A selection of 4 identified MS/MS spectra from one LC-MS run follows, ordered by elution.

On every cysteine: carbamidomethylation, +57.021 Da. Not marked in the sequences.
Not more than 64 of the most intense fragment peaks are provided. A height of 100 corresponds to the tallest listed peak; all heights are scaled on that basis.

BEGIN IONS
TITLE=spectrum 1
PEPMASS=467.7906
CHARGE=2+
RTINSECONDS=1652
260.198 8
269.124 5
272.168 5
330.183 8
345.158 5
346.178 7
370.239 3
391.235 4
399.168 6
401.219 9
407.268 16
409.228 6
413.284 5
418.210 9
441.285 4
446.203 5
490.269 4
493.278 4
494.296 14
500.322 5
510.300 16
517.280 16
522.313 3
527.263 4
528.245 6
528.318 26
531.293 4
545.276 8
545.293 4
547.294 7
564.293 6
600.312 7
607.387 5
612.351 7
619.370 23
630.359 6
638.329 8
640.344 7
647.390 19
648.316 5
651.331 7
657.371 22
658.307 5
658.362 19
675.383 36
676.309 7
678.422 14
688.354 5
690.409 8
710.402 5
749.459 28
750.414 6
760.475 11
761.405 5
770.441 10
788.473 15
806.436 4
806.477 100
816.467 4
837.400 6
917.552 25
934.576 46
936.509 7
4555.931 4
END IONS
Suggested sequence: KGAALSFLK 99%
Modifications: none | Order not fixed by the main ion series: none
Labelled peaks: y2 at 260.20, y3 at 407.27, b5 at 441.29, y4 at 494.30, a6 at 500.32, b6-H2O at 510.30, b6 at 528.32, y5 at 607.39, a7 at 647.39, b7-H2O at 657.37, b7-NH3 at 658.36, b7 at 675.38, y6 at 678.42, y7 at 749.46, a8 at 760.48, b8 at 788.47, y8 at 806.48, prec at 934.58

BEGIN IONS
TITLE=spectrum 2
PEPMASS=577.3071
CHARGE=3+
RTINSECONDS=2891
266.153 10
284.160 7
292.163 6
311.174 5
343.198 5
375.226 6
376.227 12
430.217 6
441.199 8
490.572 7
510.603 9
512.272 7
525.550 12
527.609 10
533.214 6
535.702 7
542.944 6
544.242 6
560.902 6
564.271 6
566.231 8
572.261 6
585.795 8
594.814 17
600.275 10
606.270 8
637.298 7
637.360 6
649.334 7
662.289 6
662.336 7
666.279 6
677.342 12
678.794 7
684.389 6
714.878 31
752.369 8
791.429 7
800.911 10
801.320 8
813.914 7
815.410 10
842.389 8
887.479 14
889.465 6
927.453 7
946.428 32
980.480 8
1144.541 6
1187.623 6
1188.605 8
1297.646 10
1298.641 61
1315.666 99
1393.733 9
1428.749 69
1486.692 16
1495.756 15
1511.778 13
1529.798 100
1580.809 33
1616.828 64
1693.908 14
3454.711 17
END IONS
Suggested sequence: LSTIQNADHIYVLDK 95%
Modifications: none | Order not fixed by the main ion series: Q5-H9, Y11-V12, L13-K15
Labelled peaks: b3-H2O at 284.16, internal TIQ at 343.20, y3 at 375.23, internal IYV at 376.23, y13^3 at 510.60, y10-NH3^2 at 585.80, y5 at 637.36, y11-H2O^2 at 649.33, y12^2 at 714.88, b9 at 980.48, y11-H2O at 1297.65, y11-NH3 at 1298.64, y11 at 1315.67, y12 at 1428.75, y13-H2O at 1511.78, y13 at 1529.80, y14 at 1616.83

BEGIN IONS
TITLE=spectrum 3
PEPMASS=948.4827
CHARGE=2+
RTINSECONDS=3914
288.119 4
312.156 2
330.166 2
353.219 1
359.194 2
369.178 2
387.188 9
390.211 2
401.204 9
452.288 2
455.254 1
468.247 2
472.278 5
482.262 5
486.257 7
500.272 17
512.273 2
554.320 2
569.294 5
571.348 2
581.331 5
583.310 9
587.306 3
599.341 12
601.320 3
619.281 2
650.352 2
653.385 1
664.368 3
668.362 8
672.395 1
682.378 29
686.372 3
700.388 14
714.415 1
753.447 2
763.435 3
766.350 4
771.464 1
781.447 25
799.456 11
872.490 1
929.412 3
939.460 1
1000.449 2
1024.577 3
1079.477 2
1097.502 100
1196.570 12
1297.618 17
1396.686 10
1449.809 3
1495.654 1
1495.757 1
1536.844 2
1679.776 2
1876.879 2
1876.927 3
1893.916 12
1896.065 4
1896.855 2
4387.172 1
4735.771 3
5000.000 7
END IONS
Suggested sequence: ISEAVVTVPAYFNDSQR 99%
Modifications: none | From protein: Heat shock protein 70 (XAT740_LOCUS39837, A0A815TCV0) | Order not fixed by the main ion series: I1-E3, N13-D14, S15-R17
Labelled peaks: internal SEA at 288.12, b3-H2O at 312.16, b3 at 330.17, internal SEAV at 387.19, y3 at 390.21, b4 at 401.20, a5 at 472.28, b5-H2O at 482.26, b5 at 500.27, a6 at 571.35, b6-H2O at 581.33, b6 at 599.34, y5 at 619.28, a7 at 672.40, b7-H2O at 682.38, b7 at 700.39, y6 at 766.35, a8 at 771.46, b8-H2O at 781.45, b8 at 799.46, y7 at 929.41, y8 at 1000.45, y9 at 1097.50, y10 at 1196.57, y11 at 1297.62, y12 at 1396.69, y13 at 1495.76

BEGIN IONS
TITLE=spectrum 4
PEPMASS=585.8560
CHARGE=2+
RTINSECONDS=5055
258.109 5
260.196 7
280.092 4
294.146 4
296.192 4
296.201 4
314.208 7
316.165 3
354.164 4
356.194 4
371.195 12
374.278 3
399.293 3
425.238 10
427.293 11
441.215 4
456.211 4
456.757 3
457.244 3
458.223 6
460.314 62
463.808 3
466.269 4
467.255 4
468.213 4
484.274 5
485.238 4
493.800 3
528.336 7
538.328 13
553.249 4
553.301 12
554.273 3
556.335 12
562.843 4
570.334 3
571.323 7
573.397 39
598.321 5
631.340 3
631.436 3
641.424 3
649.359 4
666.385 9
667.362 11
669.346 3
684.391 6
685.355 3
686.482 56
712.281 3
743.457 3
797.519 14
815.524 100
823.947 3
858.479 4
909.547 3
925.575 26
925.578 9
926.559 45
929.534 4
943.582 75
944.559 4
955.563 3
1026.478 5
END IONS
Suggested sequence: GGIQELISLIK 95%
Modifications: none | Order not fixed by the main ion series: G1-I3, S8-L9, I10-K11
Labelled peaks: internal QE at 258.11, y2 at 260.20, internal LIS at 314.21, b4 at 356.19, internal IQE at 371.20, internal LISL at 427.29, a5 at 457.24, y4 at 460.31, b5-NH3 at 468.21, internal IQEL at 484.27, b5 at 485.24, y5 at 573.40, b6 at 598.32, y6 at 686.48, y7-H2O at 797.52, y7 at 815.52, y8-H2O at 925.58, y8-NH3 at 926.56, y8 at 943.58

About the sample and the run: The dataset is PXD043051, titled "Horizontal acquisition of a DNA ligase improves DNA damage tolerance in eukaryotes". The specimen is from Adineta vaga. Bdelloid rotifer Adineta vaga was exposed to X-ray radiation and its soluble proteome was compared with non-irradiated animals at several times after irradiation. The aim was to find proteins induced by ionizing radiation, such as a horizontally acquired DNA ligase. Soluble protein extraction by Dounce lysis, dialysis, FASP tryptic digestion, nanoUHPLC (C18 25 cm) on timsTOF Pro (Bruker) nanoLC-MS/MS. Sample conditions: material: whole animal soluble protein extract. The digest was prepared with trypsin. Acquisition instrument: timsTOF Pro.